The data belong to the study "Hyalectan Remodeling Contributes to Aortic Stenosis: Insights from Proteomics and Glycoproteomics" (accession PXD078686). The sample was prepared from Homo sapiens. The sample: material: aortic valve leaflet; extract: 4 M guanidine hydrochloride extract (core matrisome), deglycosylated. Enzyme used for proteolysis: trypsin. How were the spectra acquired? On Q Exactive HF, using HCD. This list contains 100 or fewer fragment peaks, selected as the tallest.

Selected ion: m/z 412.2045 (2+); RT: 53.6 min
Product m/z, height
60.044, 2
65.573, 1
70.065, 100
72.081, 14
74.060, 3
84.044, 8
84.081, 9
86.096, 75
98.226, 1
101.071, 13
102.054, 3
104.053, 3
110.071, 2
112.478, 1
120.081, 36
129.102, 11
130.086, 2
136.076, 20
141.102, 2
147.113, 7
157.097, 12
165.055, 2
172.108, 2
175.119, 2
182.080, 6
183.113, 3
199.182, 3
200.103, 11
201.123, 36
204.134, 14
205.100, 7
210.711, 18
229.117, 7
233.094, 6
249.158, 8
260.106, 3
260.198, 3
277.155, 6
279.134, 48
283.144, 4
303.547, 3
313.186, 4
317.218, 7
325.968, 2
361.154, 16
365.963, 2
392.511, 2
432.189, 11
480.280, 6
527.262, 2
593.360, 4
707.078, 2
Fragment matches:
y1 +Y 182.080
y2 +P 279.134
b2 +TM 233.094
b3 +Q 361.154
b4 +A 432.189
b5-H2O 527.262
a1 74.060
a2 205.100
QA-CO internal 172.108
QA internal 200.103
MQ internal 260.106
QAL internal 313.186
imm(P) 70.065
imm(Q-NH3) 84.044
imm(L/I) 86.096
imm(Q) 101.071
imm(M) 104.053
imm(Y) 136.076
ID: TMQALPY, 95%
PTMs: none | Precursor error: -0.2 ppm | Matched intensity: 59% | Backbone bonds with an ion: 5 of 6 | Specificity: one end was not made by the enzyme